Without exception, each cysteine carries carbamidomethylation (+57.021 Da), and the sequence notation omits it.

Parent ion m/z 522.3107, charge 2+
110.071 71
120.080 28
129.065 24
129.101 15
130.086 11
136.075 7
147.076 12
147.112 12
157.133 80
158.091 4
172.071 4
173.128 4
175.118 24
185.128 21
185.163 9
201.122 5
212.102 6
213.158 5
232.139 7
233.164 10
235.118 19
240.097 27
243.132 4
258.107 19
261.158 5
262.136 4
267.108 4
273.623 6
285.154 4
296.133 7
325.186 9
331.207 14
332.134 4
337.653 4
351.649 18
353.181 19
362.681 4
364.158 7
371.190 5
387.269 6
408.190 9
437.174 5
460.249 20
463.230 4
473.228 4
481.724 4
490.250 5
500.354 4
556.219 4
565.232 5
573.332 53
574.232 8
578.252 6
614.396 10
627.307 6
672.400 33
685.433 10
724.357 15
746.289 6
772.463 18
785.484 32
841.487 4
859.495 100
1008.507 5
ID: AISSANLLVR, probability 0.99
Elemental formula: C45H82N14O14 | Calculated mass: 1042.6135 Da | Mass error: -6.4 ppm | From protein: Echinoderm microtubule-associated protein-like 3 (EML3, Q32P44) | Measured neutral mass: 1042.607 Da | Residues the ladder does not order: A1-I2, L8-V9
Explained peaks: 157.13 -> a2, 158.09 -> y1-NH3, 175.12 -> y1, 185.13 -> b2, 387.27 -> y3, 500.35 -> y4, 614.40 -> y5, 685.43 -> y6, 772.46 -> y7, 841.49 -> y8-H2O, 859.50 -> y8
Looks chimeric with: HPDSHQLFIGNLPHEVDK/4 at m/z 521.51, with 147.11 -> y1, 235.12 -> b2, 262.14 -> y2, 437.17 -> b4, 490.25 -> y4, 574.23 -> b5, 627.31 -> y5, 724.36 -> y6, 1008.51 -> y9

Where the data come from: Sampled organism(s): Homo sapiens. Experimental condition: strain: A549; material: cell lysate immunoprecipitate; extract: anti-FLAG immunoprecipitation. The protein sample was treated with trypsin for digestion. Instrument used: Orbitrap Exploris 480. Fragmentation used: HCD.